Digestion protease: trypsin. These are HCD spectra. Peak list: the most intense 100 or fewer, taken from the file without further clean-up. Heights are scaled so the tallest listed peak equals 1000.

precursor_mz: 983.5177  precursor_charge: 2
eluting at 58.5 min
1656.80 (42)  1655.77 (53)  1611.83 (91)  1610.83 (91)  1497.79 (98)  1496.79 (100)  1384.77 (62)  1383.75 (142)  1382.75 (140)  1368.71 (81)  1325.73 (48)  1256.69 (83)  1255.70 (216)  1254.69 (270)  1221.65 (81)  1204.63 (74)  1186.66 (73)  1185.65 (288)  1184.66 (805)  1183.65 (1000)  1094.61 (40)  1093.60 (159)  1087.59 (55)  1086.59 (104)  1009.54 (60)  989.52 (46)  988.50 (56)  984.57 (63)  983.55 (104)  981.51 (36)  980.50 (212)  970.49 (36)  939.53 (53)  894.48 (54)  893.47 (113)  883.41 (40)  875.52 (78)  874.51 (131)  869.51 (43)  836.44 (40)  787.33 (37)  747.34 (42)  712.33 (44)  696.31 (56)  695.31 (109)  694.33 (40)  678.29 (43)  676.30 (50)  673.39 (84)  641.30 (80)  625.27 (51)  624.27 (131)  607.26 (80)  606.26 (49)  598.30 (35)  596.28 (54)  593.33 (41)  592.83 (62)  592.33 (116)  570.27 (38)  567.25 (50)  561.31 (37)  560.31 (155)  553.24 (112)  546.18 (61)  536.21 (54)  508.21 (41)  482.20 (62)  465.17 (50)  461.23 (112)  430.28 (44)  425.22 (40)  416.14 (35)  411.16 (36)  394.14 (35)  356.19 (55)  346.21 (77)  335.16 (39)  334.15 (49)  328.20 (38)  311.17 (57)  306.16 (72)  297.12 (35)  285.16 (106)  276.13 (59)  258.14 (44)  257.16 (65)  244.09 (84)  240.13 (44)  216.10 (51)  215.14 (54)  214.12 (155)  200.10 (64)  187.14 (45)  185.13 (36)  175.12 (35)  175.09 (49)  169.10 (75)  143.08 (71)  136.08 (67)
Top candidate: AAAAANNGAAPPDLSLMALAR (very strong)
Elemental formula: C83H140N26O27S
Calculated mass: 1965.0102 Da
Error: +5.4 ppm
Bond coverage: 13 of 20
Order not shown by the fragments: P12-D13, L14-M17, A18-A20
Ion assignments:
- 143.08: b2
- 169.10: internal AP
- 175.12: y1
- 200.10: internal GAA
- 214.12: b3
- 240.13: internal AAP
- 257.16: a4
- 285.16: b4
- 328.20: a5
- 356.19: b5
- 430.28: y4
- 567.25: b7-NH3
- 592.33: y11++
- 592.83: y11++ isotope
- 593.33: y11++ 2nd isotope
- 624.27: b8-NH3
- 625.27: b8-NH3 isotope
- 641.30: b8
- 694.33: b9-H2O
- 695.31: b9-NH3
- 712.33: b9
- 874.51: y8
- 875.52: y8 isotope
- 1086.59: y10
- 1183.65: y11
- 1184.66: y11 isotope
- 1185.65: y11 2nd isotope
- 1186.66: y11 3rd isotope
- 1254.69: y12
- 1255.70: y12 isotope
- 1325.73: y13
- 1382.75: y14
- 1383.75: y14 isotope
- 1496.79: y15
- 1497.79: y15 isotope
- 1610.83: y16
- 1611.83: y16 isotope
Apparently also in the isolation window: LAQDGDFQLSGYIVDAQK (2+), giving b2 185.13, y3 346.21, y4 461.23, y5 560.31, y6 673.39, b7 747.34, y8 893.47, y10 1093.60, y11 1221.65, y12 1368.71